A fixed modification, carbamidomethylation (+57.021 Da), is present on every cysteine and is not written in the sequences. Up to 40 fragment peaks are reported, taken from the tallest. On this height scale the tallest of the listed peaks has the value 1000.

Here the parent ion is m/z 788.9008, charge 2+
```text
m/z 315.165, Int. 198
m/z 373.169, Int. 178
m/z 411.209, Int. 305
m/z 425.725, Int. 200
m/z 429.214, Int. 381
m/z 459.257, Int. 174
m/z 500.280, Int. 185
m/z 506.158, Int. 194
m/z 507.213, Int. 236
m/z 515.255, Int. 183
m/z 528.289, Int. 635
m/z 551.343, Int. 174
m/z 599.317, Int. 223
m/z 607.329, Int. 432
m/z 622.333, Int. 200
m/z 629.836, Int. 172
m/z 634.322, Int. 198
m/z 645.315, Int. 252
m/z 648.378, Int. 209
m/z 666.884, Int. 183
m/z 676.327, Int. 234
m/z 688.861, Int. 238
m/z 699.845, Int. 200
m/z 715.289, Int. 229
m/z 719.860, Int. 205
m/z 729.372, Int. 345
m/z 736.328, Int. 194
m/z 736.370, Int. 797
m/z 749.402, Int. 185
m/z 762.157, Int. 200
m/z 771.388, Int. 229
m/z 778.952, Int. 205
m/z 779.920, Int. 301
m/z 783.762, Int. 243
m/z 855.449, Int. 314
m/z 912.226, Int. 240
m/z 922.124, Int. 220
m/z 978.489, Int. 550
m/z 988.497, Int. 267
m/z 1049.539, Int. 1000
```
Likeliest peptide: NVSQVAELEEVFGR
Estimated confidence: fairly high
Other candidates: none found
Modifications: none
Molecular formula: C68H109N19O24
Explained intensity: 42%
Cleavages seen: 5 of 13
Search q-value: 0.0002
Observed mass: 1575.787 Da
Residues the ladder does not order: N1-Q4, E7-L8, E10-R14
Ions assigned:
607.329: y5
736.370: y6 +E
978.489: y8 +EL
1049.539: y9 +A
429.214: b4
528.289: b5 +V
599.317: b6 +A
629.836: y11-H2O 2+
411.209: b4-H2O
779.920: prec-H2O 2+

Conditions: Material from Arabidopsis thaliana was analysed. Conditions of this sample: material: seedlings; time: 10 days; extract: anti-GFP immunoprecipitation. The digesting enzyme was trypsin. MS2 spectra: CID, acquired on timsTOF Pro.